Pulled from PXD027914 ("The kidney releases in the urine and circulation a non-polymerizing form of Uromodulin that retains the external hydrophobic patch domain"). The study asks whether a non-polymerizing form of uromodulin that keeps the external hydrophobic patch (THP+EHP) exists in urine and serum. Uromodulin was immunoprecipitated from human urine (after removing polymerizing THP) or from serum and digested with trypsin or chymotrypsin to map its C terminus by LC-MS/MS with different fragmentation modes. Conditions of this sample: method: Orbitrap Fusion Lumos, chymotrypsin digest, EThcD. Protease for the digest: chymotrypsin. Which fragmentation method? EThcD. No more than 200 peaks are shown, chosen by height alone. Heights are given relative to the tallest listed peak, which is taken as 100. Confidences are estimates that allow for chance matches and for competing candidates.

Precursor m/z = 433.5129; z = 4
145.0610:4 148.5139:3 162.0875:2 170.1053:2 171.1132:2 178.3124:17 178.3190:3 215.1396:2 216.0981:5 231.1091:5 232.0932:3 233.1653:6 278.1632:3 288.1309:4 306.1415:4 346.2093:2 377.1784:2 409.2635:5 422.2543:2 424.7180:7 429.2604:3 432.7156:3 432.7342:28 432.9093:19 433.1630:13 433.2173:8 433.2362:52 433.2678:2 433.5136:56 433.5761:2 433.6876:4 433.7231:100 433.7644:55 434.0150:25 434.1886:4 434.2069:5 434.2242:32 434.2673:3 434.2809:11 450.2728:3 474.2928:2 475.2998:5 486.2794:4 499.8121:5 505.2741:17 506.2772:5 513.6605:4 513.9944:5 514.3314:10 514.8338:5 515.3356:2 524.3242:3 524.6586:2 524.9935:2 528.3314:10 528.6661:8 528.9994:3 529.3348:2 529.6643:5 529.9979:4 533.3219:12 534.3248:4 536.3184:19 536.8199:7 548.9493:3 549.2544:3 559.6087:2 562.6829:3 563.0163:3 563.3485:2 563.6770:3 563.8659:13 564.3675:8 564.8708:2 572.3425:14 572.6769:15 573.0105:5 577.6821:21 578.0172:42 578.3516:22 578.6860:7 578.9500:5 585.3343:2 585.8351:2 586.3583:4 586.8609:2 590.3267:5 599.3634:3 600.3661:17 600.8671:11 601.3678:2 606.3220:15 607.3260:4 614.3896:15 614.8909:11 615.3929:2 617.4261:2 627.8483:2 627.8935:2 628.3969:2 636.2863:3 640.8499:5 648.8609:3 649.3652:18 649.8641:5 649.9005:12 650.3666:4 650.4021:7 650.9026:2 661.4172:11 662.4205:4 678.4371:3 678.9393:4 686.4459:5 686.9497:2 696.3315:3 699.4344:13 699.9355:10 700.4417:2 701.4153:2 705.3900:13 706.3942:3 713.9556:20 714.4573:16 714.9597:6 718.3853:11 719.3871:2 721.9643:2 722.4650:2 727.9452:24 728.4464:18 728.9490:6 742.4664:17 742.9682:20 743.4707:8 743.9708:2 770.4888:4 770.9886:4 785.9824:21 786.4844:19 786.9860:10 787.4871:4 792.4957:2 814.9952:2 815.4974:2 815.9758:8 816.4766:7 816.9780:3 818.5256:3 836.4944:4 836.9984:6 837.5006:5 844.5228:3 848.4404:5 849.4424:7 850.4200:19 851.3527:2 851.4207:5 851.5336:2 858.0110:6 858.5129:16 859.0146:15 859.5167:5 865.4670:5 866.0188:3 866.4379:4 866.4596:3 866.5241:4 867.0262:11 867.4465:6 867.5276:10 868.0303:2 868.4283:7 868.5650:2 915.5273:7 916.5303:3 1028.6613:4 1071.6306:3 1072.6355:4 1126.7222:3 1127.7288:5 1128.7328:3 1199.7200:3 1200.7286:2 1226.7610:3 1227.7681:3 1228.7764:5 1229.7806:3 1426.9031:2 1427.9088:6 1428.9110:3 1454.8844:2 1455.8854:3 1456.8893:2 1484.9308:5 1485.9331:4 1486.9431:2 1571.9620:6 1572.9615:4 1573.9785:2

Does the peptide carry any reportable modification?
Modifications to report: none.

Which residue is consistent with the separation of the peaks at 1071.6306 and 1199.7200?
Between the peaks lies a gap of 128.0894, matching lysine (K), for which the residue mass is 128.0950.

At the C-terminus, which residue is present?
F (phenylalanine).

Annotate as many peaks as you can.
145.0610 b2; 162.0875 c2; 216.0981 internal-SGA; 232.0932 b3; 278.1632 z2; 306.1415 c4; 377.1784 c5; 409.2635 z7^2; 429.2604 precursor-NH3^4; 433.5136 precursor^4; 450.2728 y4; 505.2741 c6; 506.2772 c6 M+1; 514.3314 z9^2; 514.8338 z9^2 M+1; 515.3356 z9^2 M+2; 524.3242 z15^3; 524.6586 z15^3 M+1; 524.9935 z15^3 M+2; 528.3314 c16^3; 528.6661 c16^3 M+1; 528.9994 c16^3 M+2; 529.3348 c16^3 M+3; 533.3219 z5; 534.3248 z5 M+1; 536.3184 c11^2; 536.8199 c11^2 M+1; 577.6821 precursor^3; 578.0172 precursor^3 M+1; 578.3516 precursor^3 M+2; 578.6860 precursor^3 M+3; 600.3661 c12^2; 600.8671 c12^2 M+1; 601.3678 c12^2 M+2; 606.3220 c7; 607.3260 c7 M+1; 614.3896 z11^2; 614.8909 z11^2 M+1; 615.3929 z11^2 M+2; 649.9005 c13^2; 650.4021 c13^2 M+1; 650.9026 c13^2 M+2; 661.4172 z6; 662.4205 z6+H; 678.4371 z12^2; 678.9393 z12^2 M+1; 686.4459 y12^2; 686.9497 y12^2 M+1; 699.4344 c14^2; 699.9355 c14^2 M+1; 700.4417 c14^2 M+2; 705.3900 c8; 706.3942 c8 M+1; 713.9556 z13^2; 714.4573 z13^2 M+1; 714.9597 z13^2 M+2; 721.9643 y13^2; 722.4650 y13^2 M+1; 727.9452 c15^2; 728.4464 c15^2 M+1; 728.9490 c15^2 M+2; 742.4664 z14^2; 742.9682 z14^2 M+1; 743.4707 z14^2 M+2; 743.9708 z14^2 M+3; 785.9824 z15^2; 786.4844 z15^2 M+1; 786.9860 z15^2 M+2; 787.4871 z15^2 M+3; 818.5256 z7+H; 866.0188 precursor^2; 866.5241 precursor^2 M+1; 915.5273 c10; 916.5303 c10 M+1; 1028.6613 z9+H; 1071.6306 c11; 1072.6355 c11 M+1; 1126.7222 z10; 1127.7288 z10+H; 1128.7328 z10+H M+1; 1199.7200 c12; 1200.7286 c12 M+1; 1226.7610 y11-NH3; 1227.7681 z11; 1228.7764 z11+H; 1229.7806 z11+H M+1; 1426.9031 z13; 1427.9088 z13+H; 1428.9110 z13+H M+1; 1454.8844 c15; 1455.8854 c15 M+1; 1456.8893 c15 M+2; 1484.9308 z14+H; 1485.9331 z14+H M+1; 1486.9431 z14+H M+2; 1571.9620 z15+H; 1572.9615 z15+H M+1

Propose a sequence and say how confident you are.
SGSGAKTVIPRKVVGKF, 99%

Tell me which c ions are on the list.
c2, c4, c5, c6, c7, c8, c10, c11, c12, c13, c14, c15 and c16.

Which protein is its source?
Cytosolic non-specific dipeptidase (CNDP2, Q96KP4), residues 324 to 340.

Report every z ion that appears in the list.
z2, z5, z6, z7, z9, z10, z11, z12, z13, z14 and z15.